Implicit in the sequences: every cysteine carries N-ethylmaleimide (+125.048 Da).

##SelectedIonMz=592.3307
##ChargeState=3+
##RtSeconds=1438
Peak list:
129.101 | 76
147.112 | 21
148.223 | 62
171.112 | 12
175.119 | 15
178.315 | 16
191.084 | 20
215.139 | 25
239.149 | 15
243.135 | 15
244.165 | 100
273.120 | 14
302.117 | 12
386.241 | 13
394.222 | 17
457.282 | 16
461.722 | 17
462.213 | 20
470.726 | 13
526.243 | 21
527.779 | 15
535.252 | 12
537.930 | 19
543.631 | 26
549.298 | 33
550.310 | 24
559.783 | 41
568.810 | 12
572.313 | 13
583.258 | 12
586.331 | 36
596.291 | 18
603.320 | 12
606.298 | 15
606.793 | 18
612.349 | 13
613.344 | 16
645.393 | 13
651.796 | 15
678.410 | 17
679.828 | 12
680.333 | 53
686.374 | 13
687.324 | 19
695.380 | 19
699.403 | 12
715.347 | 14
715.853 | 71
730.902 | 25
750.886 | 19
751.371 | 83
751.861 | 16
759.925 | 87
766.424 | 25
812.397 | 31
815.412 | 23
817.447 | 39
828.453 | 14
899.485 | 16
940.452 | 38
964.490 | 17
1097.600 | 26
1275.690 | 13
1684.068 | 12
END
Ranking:
  KQHGVKPTAEELAAAPK - 0.99
Chemical formula: C78H131N23O24 | Theoretical neutral mass: 1773.9737 Da | Precursor mass error: -1.9 ppm | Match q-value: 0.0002 | Neutral mass: 1773.970 Da | Order not shown by the fragments: K1-Q2, G4-V5, P7-T8
Marked peaks: 147.112: y1, 244.165: y2, 386.241: y4, 457.282: y5, 699.403: y7, 828.453: y8, 899.485: y9, 1097.600: y11, 549.298: y11²⁺, 613.344: y12²⁺, 759.925: y15²⁺, 394.222: b3, 550.310: b5, 678.410: b6, 603.320: b11²⁺, 695.380: b13²⁺, 730.902: b14²⁺, 766.424: b15²⁺, 129.101: y1-H2O, 239.149: b2-H2O, 686.374: b13-H2O²⁺, 586.331: p-H2O³⁺

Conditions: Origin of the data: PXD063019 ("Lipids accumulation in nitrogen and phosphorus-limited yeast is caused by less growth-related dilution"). The study's record names Yarrowia lipolytica and Rhodotorula toruloides. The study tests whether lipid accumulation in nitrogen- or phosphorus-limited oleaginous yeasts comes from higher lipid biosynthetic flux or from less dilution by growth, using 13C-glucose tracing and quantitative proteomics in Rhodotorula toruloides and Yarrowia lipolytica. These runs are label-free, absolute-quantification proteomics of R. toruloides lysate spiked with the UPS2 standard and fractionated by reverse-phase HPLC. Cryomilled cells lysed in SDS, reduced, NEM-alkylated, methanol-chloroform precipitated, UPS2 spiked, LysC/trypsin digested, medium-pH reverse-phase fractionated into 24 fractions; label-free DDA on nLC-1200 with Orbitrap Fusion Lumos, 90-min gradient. Experimental condition: strain: IFO0880; material: cells; method: label-free data-dependent acquisition, Orbitrap Fusion Lumos. The proteins underwent trypsin digestion. Fragmentation mode: HCD.